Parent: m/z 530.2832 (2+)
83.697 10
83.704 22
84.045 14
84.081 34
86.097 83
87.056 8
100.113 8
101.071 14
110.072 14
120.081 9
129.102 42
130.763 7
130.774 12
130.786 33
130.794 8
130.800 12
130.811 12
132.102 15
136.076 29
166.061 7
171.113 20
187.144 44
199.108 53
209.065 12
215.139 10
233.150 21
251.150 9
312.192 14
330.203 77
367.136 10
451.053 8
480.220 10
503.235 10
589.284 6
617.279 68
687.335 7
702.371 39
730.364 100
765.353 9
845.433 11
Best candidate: IHDHNIPTL (firm)
Error: +0.9 ppm
Bonds covered: 6 of 8
From protein: Integrin alpha-L (ITGAL, P20701)
Labelled peaks: Imm-L/I 86.097, Imm-N 87.056, Imm-H 110.072, y1 132.102, int PT-CO 171.113, int PT 199.108, y2-H2O 215.139, y2 233.150, b2 251.150, y3-H2O 312.192, y3 330.203, int DHN 367.136, int DHNI 480.220, b4 503.235, a5 589.284, b5 617.279, a6 702.371, b6 730.364

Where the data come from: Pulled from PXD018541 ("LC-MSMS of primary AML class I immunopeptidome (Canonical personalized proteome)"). Species sampled: Homo sapiens. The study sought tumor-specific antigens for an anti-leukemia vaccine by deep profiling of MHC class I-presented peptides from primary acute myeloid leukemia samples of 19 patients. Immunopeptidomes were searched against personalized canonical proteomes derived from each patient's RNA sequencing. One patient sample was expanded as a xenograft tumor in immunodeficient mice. The workflow contained no protease digestion step. Run on Q Exactive HF.